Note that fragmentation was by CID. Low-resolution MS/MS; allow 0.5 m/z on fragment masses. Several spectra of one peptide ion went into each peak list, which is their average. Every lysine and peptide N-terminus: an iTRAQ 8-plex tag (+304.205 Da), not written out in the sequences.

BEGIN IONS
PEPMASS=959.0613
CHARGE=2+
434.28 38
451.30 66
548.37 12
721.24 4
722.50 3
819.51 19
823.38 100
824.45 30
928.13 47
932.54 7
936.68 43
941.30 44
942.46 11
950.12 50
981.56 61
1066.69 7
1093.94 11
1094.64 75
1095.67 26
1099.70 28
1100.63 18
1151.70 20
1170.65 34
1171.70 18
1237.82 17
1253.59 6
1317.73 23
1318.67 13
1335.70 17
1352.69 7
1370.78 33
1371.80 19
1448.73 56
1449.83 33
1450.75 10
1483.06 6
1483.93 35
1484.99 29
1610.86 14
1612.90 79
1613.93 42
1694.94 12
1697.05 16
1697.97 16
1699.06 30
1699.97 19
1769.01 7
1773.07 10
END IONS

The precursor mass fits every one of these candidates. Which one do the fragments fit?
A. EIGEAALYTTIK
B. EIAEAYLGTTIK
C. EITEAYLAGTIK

Answer: B, EIAEAYLGTTIK.

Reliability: 0.99
Peak annotations: b1 = 434.28, y1 = 451.30, y5 = 823.38, y5 isotope = 824.45, y6 = 936.68, precursor-H2O²⁺ = 950.12, b6 = 981.56, a7 = 1066.69, b7 = 1094.64, b7 isotope = 1095.67, y7 = 1099.70, y7 isotope = 1100.63, b8 = 1151.70, y8 = 1170.65, y8 isotope = 1171.70, b10-H2O = 1335.70, y10-H2O = 1352.69, y10 = 1370.78, y10 isotope = 1371.80, b11-H2O = 1448.73, b11-H2O isotope = 1449.83, y11 = 1483.93, y11 isotope = 1484.99